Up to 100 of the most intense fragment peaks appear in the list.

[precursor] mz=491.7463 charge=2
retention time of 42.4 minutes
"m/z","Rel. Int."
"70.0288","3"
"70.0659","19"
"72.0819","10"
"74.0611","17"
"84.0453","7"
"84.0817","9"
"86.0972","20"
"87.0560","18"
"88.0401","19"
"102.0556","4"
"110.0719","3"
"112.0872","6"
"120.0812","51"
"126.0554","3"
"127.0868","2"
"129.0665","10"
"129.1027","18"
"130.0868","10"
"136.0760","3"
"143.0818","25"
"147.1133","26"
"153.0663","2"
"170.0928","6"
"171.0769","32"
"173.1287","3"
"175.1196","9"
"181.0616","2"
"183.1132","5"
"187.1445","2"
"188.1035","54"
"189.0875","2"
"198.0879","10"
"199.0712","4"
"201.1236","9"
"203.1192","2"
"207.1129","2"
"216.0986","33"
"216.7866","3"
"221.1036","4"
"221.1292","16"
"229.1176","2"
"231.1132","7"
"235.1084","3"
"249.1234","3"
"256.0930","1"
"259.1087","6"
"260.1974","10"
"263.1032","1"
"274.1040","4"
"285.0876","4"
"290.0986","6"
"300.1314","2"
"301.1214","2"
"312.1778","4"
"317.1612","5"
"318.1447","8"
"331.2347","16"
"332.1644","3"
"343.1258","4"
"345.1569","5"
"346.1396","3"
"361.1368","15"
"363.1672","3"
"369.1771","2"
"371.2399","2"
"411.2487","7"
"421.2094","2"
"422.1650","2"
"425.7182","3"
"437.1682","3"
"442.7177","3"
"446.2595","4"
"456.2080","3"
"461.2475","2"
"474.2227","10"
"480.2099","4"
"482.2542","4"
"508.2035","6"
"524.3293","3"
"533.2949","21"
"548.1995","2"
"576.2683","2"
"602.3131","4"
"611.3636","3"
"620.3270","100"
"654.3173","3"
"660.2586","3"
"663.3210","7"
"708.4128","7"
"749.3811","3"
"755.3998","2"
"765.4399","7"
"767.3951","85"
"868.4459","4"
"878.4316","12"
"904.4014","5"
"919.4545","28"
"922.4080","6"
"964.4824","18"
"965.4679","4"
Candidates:
1. NTFSSDALK 0.99
PTMs: none
Molecular formula: C42H67N11O16
Calculated mass: 981.4767 Da
Share of listed intensity explained: 62%
Bonds covered: 8 of 8
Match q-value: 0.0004
Species: Homo sapiens
Residues the ladder does not order: none
Assignments:
147.1133	y1
260.1974	y2
331.2347	y3
446.2595	y4
533.2949	y5
620.3270	y6
767.3951	y7
868.4459	y8
216.0986	b2
363.1672	b3
129.1027	y1-H2O
130.0868	y1-NH3
602.3131	y6-H2O
749.3811	y7-H2O
425.7182	y8-H2O^2
198.0879	b2-H2O
199.0712	b2-NH3
345.1569	b3-H2O
346.1396	b3-NH3
87.0560	a1
188.1035	a2
207.1129	FS-CO internal
221.1292	TF-CO internal
231.1132	TF-H2O internal
235.1084	FS internal
249.1234	TF internal
256.0930	SDA-H2O internal
274.1040	SDA internal
290.0986	SSD internal
361.1368	SSDA internal
437.1682	FSSD internal
74.0611	Imm-T
84.0817	Imm-K-NH3
86.0972	Imm-L/I
88.0401	Imm-D
120.0812	Imm-F

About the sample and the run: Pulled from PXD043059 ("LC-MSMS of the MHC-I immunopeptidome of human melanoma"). Sample from Homo sapiens. Recorded for this sample: extract: MHC class I immunoprecipitated peptides. Was there a digestion step? No, the peptides were measured without protease treatment. Instrument | orbitrap.